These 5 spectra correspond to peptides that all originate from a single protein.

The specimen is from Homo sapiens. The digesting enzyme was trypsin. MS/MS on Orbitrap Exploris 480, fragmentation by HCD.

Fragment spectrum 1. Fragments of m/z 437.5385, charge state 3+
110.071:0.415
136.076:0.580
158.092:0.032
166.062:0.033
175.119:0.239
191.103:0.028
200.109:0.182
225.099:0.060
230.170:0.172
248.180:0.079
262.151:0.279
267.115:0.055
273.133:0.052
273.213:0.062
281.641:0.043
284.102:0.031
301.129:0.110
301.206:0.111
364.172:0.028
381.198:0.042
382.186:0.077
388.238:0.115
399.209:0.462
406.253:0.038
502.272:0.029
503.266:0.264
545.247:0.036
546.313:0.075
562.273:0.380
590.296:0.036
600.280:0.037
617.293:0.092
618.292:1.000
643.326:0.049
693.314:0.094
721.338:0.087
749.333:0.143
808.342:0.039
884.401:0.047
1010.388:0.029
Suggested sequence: [TMT6plex]-ASN[Deamidated]DMYHSR (99%)
Assigned peaks: 110.071 (immonium H); 136.076 (immonium Y); 158.092 (y(1)-NH3); 175.119 (y(1)); 191.103 (y(3)-H2O++); 200.109 (y(3)++); 225.099 (internal HS); 230.170 (tag ion); 262.151 (y(2)); 273.133 (internal YH-CO); 273.213 (a(1)); 281.641 (y(4)++); 301.129 (internal YH); 301.206 (b(1)); 381.198 (y(3)-H2O); 382.186 (y(3)-NH3); 388.238 (b(2)); 399.209 (y(3)); 503.266 (b(3)); 545.247 (y(4)-NH3); 562.273 (y(4)); 590.296 (a(4)); 600.280 (b(4)-H2O); 618.292 (b(4)); 693.314 (y(5)); 721.338 (a(5)); 749.333 (b(5)); 808.342 (y(6))

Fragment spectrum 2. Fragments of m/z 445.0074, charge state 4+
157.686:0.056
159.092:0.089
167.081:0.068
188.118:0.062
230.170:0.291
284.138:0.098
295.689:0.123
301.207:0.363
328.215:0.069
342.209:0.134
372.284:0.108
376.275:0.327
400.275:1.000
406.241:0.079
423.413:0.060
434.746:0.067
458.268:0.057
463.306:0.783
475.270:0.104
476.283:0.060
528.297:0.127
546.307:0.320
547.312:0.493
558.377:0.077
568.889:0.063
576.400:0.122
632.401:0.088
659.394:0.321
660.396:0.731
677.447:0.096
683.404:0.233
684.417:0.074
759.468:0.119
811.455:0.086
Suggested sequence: [TMT6plex]-AVPWQGTMTLSK[TMT6plex] (99%)
Assigned peaks: 159.092 (immonium W); 230.170 (tag ion); 284.138 (internal PW); 301.207 (b(1)); 372.284 (a(2)); 376.275 (y(1)); 400.275 (b(2)); 463.306 (y(2)); 475.270 (y(7)-NH3++); 558.377 (y(3)-H2O); 576.400 (y(3)); 677.447 (y(4)); 683.404 (b(4)); 811.455 (b(5))

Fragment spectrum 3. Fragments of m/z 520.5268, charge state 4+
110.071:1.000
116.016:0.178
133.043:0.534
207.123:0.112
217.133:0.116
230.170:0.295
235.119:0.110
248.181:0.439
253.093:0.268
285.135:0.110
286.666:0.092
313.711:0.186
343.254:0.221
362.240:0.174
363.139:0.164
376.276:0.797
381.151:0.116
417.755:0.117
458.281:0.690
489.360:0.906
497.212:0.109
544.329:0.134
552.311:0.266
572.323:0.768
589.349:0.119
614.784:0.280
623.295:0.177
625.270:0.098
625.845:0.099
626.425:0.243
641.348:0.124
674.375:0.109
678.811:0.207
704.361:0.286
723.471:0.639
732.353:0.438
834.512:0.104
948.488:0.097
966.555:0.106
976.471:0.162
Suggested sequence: [TMT6plex]-LDNC[Carbamidomethyl]PFHDQPHLK[TMT6plex] (99%)
Assigned peaks: 110.071 (immonium H); 133.043 (immonium C(cam)); 207.123 (internal PH-CO); 230.170 (tag ion); 235.119 (internal PH); 253.093 (internal HD); 285.135 (internal FH); 313.711 (y(3)++); 343.254 (b(1)); 362.240 (y(4)++); 376.276 (y(1)); 381.151 (internal HDQ); 417.755 (y(5)-NH3++); 458.281 (b(2)); 489.360 (y(2)); 497.212 (internal PFHD); 544.329 (a(3)); 552.311 (y(7)++); 572.323 (b(3)); 614.784 (b(8)++); 625.270 (internal PFHDQ); 625.845 (y(8)++); 674.375 (y(9)++); 678.811 (b(9)++); 704.361 (a(4)); 723.471 (y(4)); 732.353 (b(4)); 966.555 (y(6)); 976.471 (b(6))

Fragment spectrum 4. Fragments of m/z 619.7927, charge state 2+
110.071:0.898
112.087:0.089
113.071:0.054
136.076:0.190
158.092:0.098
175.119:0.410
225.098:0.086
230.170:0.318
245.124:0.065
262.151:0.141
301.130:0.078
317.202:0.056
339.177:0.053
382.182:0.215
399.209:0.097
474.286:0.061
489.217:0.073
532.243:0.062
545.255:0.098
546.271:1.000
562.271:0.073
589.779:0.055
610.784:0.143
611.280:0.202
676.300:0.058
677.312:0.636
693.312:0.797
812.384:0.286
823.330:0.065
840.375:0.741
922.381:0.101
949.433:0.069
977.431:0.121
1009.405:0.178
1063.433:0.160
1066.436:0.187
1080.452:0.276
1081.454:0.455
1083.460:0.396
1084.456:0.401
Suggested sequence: [TMT6plex]-SNDMYHSR (99%)
Assigned peaks: 110.071 (immonium H); 112.087 (immonium R-NH3); 136.076 (immonium Y); 158.092 (y(1)-NH3); 175.119 (y(1)); 225.098 (internal HS); 230.170 (tag ion); 245.124 (y(2)-NH3); 262.151 (y(2)); 301.130 (internal YH); 317.202 (b(1)); 382.182 (y(3)-NH3); 399.209 (y(3)); 489.217 (b(6)++); 546.271 (b(3)); 562.271 (y(4)); 610.784 (precursor-H2O++); 611.280 (precursor-NH3++); 677.312 (b(4)); 693.312 (y(5)); 812.384 (a(5)); 840.375 (b(5)); 922.381 (y(7)); 949.433 (a(6)); 977.431 (b(6))

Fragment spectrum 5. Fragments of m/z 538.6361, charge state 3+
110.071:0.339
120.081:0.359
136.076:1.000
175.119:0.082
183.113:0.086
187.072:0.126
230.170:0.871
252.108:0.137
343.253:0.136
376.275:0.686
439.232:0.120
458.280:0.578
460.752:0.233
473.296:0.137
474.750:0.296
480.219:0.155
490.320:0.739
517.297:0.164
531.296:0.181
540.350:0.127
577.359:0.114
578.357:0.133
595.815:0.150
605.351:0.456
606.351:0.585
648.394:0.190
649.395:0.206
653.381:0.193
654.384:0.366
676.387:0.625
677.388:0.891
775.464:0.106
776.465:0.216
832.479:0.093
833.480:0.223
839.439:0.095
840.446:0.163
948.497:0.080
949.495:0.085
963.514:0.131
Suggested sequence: [TMT6plex]-LDFAVGEYNK[TMT6plex] (99%)
Assigned peaks: 120.081 (immonium F); 136.076 (immonium Y); 187.072 (internal GE); 230.170 (tag ion); 343.253 (b(1)); 376.275 (y(1)); 458.280 (b(2)); 460.752 (y(6)-H2O++); 473.296 (y(2)-NH3); 490.320 (y(2)); 577.359 (a(3)); 605.351 (b(3)); 648.394 (a(4)); 653.381 (y(3)); 676.387 (b(4)); 775.464 (b(5)); 832.479 (b(6)); 839.439 (y(5))

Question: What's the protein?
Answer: Cystatin-C (CST3, P01034).

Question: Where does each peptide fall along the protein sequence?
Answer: LDFAVGEYNK (53-62), ASNDMYHSR (63-71), SNDMYHSR (64-71), LDNCPFHDQPHLK (106-118), AVPWQGTMTLSK (129-140).

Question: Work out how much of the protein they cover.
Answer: Covered residues: 44/146 (30%).